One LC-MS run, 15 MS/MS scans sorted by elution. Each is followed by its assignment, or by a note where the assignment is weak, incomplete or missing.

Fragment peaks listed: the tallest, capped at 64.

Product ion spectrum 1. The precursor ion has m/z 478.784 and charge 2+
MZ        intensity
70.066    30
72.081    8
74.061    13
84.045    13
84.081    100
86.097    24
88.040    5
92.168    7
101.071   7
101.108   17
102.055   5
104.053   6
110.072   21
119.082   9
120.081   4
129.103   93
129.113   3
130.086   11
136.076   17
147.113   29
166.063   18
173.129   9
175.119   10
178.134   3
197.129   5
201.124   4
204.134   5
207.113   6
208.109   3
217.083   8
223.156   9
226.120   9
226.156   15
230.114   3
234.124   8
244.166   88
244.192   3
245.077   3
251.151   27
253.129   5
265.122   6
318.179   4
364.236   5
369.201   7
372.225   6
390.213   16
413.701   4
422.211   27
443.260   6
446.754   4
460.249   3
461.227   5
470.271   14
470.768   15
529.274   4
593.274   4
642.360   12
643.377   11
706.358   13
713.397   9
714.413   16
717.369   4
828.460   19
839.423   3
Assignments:
mz,ion
70.066,immonium P
84.081,immonium K-NH3
86.097,immonium L/I
101.108,a1
129.103,y1-H2O
130.086,y1-NH3
147.113,y1
226.120,b2-NH3
226.156,y2-H2O
244.166,y2
372.225,y4
443.260,y5
470.271,prec-NH3++
642.360,b7
643.377,y7
713.397,b8
714.413,y8
828.460,y9
Assignment: KNASLAGAPK, probability 99%
Measured neutral mass: 955.553 Da

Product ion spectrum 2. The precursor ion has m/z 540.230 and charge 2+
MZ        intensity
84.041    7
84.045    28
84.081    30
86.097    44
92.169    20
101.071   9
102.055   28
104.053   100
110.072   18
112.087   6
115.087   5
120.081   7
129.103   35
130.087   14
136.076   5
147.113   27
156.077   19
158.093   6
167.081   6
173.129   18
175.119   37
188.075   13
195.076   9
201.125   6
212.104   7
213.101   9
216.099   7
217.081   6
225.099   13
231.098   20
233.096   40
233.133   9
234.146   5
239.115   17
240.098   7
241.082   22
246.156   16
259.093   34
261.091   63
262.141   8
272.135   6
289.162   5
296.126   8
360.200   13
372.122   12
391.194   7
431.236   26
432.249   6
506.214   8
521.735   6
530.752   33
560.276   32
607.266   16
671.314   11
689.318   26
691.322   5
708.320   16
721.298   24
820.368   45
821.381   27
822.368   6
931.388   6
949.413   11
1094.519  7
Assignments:
mz,ion
84.045,immonium E-H2O
102.055,a1
104.053,immonium M
112.087,immonium R-NH3
158.093,y1-NH3
175.119,y1
231.098,a2
241.082,b2-H2O
259.093,b2
272.135,y2-NH3
289.162,y2
360.200,y3
372.122,b3-H2O
431.236,y4
560.276,y5
671.314,y6-H2O
689.318,y6
820.368,y7
931.388,y8-H2O
949.413,y8
Assignment: EEMEEAANR picked at isotope +1, probability 99%
Measured neutral mass: 1078.445 Da (M+1 peak)

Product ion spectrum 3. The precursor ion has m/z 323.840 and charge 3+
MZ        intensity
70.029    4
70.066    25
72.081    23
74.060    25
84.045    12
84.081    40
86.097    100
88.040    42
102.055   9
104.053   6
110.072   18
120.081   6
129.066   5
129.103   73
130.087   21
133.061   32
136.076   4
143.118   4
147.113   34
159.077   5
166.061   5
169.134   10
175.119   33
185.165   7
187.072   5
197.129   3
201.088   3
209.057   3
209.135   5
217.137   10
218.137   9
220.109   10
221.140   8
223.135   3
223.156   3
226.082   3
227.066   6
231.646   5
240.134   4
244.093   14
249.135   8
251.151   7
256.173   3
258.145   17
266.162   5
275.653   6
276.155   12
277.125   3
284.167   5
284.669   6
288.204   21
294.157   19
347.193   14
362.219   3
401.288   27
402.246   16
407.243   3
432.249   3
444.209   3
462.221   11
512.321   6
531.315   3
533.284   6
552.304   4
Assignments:
mz,ion
72.081,immonium V
74.060,y1++
84.045,immonium E-H2O
84.081,immonium K-NH3
86.097,immonium L/I
88.040,immonium D
102.055,immonium E
110.072,immonium H
129.103,a1
130.087,y1-NH3
147.113,y1
159.077,internal DA-CO
187.072,internal DA
201.088,internal AE
223.156,internal HL-CO
251.151,internal HL
258.145,y2-H2O
266.162,a2
276.155,y2
294.157,b2
347.193,y3
407.243,b3
444.209,y4-H2O
462.221,y4
Assignment: (cam)-VHLTDAEK, probability 55%; VH(cam)LTDAEK, probability 20%
The doubt is over which residue is modified.
Measured neutral mass: 968.498 Da

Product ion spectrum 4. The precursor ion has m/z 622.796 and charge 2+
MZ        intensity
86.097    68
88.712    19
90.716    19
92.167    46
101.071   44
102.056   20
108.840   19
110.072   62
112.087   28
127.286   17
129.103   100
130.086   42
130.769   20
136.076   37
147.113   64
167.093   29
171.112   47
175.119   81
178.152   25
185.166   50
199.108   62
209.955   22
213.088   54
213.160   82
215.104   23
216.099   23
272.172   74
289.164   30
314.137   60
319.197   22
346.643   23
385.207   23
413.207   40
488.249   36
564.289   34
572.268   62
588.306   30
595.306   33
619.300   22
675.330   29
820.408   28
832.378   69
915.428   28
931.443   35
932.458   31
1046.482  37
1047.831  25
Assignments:
mz,ion
101.071,immonium Q
102.056,immonium E
112.087,immonium R-NH3
171.112,a2
175.119,y1
199.108,b2
272.172,y2
314.137,b3
385.207,a4
413.207,b4
488.249,y4
572.268,y10++
832.378,y7
931.443,y8
1046.482,y9
Assignment: TPDVTQN(deam)SEPR, probability 85%; TPDVTQ(deam)NSEPR, probability 10%
The doubt is over which residue is modified.
Measured neutral mass: 1243.577 Da

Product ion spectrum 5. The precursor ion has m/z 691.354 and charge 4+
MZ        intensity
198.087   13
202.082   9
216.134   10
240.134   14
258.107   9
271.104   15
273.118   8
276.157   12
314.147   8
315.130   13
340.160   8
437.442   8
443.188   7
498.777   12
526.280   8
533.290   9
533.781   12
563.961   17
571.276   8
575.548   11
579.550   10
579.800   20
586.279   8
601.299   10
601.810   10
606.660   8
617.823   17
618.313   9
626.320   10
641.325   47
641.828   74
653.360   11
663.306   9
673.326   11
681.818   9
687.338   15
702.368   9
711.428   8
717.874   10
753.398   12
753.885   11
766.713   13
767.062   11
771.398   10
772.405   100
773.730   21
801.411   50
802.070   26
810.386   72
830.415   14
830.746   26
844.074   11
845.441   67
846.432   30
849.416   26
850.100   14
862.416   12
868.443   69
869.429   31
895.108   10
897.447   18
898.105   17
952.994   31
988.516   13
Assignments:
mz,ion
198.087,b3-H2O
202.082,internal SGG
216.134,internal SK
273.118,b4
314.147,internal NQA
340.160,internal PNQ
563.961,y16+++
606.660,y17+++
617.823,y11++
626.320,internal PNQASK
653.360,y6
717.874,y13++
753.398,y14++
772.405,y22+++
801.411,b25+++
830.415,y24+++
830.746,y24+++ isotope
844.074,b26+++
845.441,y16++
849.416,y25+++
868.443,y26+++
897.447,y27+++
952.994,y18++
988.516,y19++
Assignment: ASGGSSPNQASKPSASLSSHNRPPVQGR picked at isotope +1, probability 90%; ASGGSSPN(deam)QASKPSASLSSHNRPPVQGR, probability 5%
The 1 Da shift has two readings: isotope or deamidation.
Measured neutral mass: 2761.387 Da (M+1 peak)

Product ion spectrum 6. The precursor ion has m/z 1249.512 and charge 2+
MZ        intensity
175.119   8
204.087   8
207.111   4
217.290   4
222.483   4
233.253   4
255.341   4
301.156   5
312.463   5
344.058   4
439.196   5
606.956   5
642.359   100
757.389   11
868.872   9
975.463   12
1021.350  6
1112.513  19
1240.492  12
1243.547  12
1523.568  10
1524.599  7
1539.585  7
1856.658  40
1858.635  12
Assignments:
mz,ion
175.119,y1
642.359,y5
757.389,y6
868.872,y15++
975.463,y8
1021.350,b10
1112.513,y9
1240.492,prec-H2O++
1243.547,y10
1523.568,b14
1856.658,b17
Assignment: ASETEEN(deam)GSDSFMHSMDPQLER, probability 80%
Measured neutral mass: 2497.009 Da

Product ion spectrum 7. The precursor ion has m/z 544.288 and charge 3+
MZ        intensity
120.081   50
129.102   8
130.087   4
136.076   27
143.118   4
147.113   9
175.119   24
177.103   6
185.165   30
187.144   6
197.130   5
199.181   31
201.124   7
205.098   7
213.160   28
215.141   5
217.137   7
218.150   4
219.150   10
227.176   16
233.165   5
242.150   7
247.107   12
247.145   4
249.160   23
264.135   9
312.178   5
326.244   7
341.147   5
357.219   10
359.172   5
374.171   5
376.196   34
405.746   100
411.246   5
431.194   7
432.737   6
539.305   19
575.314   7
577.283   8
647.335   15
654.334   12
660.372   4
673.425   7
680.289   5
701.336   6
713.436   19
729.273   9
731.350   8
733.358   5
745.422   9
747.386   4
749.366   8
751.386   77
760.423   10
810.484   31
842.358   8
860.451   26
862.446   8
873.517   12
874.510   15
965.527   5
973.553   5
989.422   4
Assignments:
mz,ion
120.081,immonium F
136.076,immonium Y
175.119,y1
264.135,a2
312.178,y2
341.147,internal PN(deam)Q
374.171,b3-NH3
376.196,y6++
411.246,y3
431.194,b4-NH3
432.737,y7++
539.305,y4
577.283,b5-H2O
654.334,y5
749.366,b7-H2O
751.386,y6
862.446,b8-H2O
Assignment: QYVGFATLPN(deam)QVHR, probability 98%
Measured neutral mass: 1629.842 Da

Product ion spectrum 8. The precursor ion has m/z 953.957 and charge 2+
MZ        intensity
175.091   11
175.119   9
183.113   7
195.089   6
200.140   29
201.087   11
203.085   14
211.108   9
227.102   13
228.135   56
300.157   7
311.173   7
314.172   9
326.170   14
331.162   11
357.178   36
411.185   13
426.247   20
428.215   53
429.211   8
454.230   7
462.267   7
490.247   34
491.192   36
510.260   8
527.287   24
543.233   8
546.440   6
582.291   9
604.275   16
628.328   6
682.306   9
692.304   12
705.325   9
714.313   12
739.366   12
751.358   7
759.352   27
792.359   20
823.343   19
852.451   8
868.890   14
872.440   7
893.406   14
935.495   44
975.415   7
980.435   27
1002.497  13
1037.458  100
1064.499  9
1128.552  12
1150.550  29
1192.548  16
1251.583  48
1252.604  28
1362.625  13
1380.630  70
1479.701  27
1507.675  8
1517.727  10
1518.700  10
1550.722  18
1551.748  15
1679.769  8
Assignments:
mz,ion
200.140,a2
201.087,internal EA
211.108,b2-NH3
227.102,y2-NH3
228.135,b2
300.157,internal EAV
314.172,internal LEA
331.162,y3
357.178,b3
411.185,b4-NH3
428.215,b4
491.192,y4
510.260,b5-NH3
527.287,b5
604.275,y5
682.306,y13-NH3++
705.325,y6
739.366,b7-H2O
792.359,y7
852.451,b8-H2O
893.406,y8
980.435,y9
1037.458,y10
1150.550,y11
1251.583,y12
1362.625,y13-H2O
1380.630,y13
1479.701,y14
1550.722,y15
1679.769,y16
Assignment: NLEAVETLGSTSTIC(cam)SD(-h2o)K, probability 75%; NLEAVETLGSTSTIC(cam)S(-h2o)DK, probability 15%
The doubt is over which residue is modified.
Measured neutral mass: 1905.899 Da

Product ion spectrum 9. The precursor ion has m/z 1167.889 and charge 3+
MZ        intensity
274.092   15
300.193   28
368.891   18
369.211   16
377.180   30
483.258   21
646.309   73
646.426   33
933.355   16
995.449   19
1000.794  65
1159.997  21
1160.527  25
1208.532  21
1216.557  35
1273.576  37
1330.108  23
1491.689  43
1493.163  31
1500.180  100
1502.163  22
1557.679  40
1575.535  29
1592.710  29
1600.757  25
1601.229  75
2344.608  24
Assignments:
mz,ion
300.193,b3
369.211,b4-H2O
377.180,y3
483.258,b5-H2O
1159.997,y21++
1216.557,y22++
1330.108,y24++
1491.689,y27-NH3++
1500.180,y27++
1600.757,y29++
Assignment: SVISNPNENLINSNPVHNSDSANTEQAYLSDR picked at isotope +2, probability 35%; SVISN(deam)PNENLINSNPVHNSDSANTEQAYLSDR picked at isotope +1, probability 10%; SVISNPN(deam)ENLINSNPVHNSDSANTEQAYLSDR picked at isotope +1, probability 5%
The 1 Da shift has two readings: isotope or deamidation.
Measured neutral mass: 3500.645 Da (M+2 peak)

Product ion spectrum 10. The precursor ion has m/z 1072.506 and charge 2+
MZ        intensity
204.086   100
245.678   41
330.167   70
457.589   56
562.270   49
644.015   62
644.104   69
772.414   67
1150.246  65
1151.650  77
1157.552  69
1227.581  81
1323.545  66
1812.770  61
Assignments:
mz,ion
330.167,b3
562.270,y4
772.414,y6
1227.581,y10
Assignment: SIELDVSDGPDNEPILC(cam)NR picked at isotope +1, probability 60%
Measured neutral mass: 2142.997 Da (M+1 peak)

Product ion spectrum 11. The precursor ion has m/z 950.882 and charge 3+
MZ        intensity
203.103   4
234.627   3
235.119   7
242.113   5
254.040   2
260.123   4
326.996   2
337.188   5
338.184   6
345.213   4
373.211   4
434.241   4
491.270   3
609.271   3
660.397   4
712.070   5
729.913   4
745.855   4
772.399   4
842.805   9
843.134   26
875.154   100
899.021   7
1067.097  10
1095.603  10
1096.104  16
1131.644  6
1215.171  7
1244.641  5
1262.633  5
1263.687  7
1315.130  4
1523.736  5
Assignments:
mz,ion
660.397,b7
729.913,y15++
842.805,y28+++
843.134,y28+++ isotope
875.154,y29+++
899.021,y19++
1067.097,y23++
1095.603,y24++
1096.104,y24++ isotope
1215.171,y27++
1263.687,y28++
Assignment: LLPPPAAGPPAAPAAVPPAAVPARPTAPASR picked at isotope +1, probability 60%
Measured neutral mass: 2849.624 Da (M+1 peak)

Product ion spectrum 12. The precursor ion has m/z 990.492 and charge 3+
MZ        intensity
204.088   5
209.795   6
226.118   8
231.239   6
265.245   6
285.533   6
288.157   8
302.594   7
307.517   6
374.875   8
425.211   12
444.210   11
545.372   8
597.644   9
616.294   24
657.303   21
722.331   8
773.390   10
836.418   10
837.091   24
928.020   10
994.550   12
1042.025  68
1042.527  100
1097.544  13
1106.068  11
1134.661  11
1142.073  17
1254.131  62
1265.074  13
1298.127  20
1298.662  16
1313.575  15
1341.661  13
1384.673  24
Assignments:
mz,ion
226.118,y3++
288.157,b3
444.210,b5-H2O
1042.527,y18++
1097.544,y19-H2O++
1142.073,y20++
1341.661,y24++
Assignment: SLSSSPQAQPPRPAELSDEEVAELFQ(deam)R, probability 25%; SLSSSPQAQPPRPAELSDEEVAELFQR picked at isotope +1, probability 25%
The 1 Da shift has two readings: isotope or deamidation.
Measured neutral mass: 2968.454 Da

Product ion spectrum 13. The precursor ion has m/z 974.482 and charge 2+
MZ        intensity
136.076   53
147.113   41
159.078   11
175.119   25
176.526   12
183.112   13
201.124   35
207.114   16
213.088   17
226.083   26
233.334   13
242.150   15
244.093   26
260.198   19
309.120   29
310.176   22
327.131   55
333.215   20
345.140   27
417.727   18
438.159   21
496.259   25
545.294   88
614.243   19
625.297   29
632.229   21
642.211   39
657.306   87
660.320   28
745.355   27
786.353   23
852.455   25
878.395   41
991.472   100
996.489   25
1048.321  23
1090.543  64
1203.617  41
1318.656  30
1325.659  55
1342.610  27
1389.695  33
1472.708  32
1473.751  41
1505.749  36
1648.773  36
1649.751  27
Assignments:
mz,ion
147.113,y1
183.112,b2-H2O
201.124,b2
333.215,y3
545.294,y5
660.320,y6
878.395,y7
991.472,y8
1090.543,y9
1203.617,y10
1318.656,y11
1389.695,y12
1648.773,y15
Assignment: ISVGSDADLVIW(diox)DPDSVK, probability 90%
Measured neutral mass: 1946.949 Da

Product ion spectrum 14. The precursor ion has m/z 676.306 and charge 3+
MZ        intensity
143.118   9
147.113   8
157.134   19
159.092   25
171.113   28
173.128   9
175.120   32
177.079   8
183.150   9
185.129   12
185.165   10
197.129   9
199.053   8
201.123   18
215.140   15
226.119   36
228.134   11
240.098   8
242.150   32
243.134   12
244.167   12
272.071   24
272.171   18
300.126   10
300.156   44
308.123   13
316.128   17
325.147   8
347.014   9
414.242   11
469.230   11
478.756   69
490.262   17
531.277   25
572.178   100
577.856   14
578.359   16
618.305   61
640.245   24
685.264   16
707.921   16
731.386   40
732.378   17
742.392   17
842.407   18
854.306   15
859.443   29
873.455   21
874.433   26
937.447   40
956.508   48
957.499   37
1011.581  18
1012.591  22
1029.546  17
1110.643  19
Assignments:
mz,ion
143.118,internal GL-CO
159.092,immonium W
171.113,internal GL
173.128,internal IS-CO
175.120,y1
197.129,internal VP
201.123,internal IS
226.119,internal PQ
242.150,internal QI
272.071,b2
272.171,y2
316.128,internal WE
478.756,y8++
531.277,y4
572.178,b5
618.305,y5
685.264,b6
731.386,y6
854.306,b7-NH3
859.443,y7
956.508,y8
Assignment: C(cam)Q(-nh3)ENGLWEAPQISC(cam)VPR, probability 45%; C(cam)QEN(-nh3)GLWEAPQISC(cam)VPR, probability 30%
The doubt is over which residue is modified.
Measured neutral mass: 2025.896 Da

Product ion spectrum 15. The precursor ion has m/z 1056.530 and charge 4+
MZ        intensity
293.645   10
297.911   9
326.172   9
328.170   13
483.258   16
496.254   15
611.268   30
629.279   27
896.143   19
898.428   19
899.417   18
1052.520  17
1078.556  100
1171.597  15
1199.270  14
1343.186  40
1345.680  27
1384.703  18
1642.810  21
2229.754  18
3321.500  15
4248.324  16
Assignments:
mz,ion
326.172,internal PEV
328.170,internal PMV
611.268,b6-H2O
629.279,b6
898.428,b9
1078.556,y20++
1171.597,y22++
1345.680,y12
1384.703,y26++
Assignment: DEPSSLPATPEVTEPMVVSVPSLESPSLPESSPNHILHSK picked at isotope +2, probability 60%
Measured neutral mass: 4222.091 Da (M+2 peak)

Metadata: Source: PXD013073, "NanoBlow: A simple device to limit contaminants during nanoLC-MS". The origin of the sample is Mus musculus. Whole mouse brain lysed in SDC, reduced/alkylated, trypsin digested, HLB-SPE cleanup; Easy-nLC 1000 with 7 cm C18-AQ column, 12 or 120 min gradients, Q Exactive positive mode, top-15 DDA HCD. Conditions of this sample: material: brain tryptic digest; dose: 100 ng peptide injected. Digestion: trypsin. Acquisition details: instrument Q Exactive, fragmentation HCD.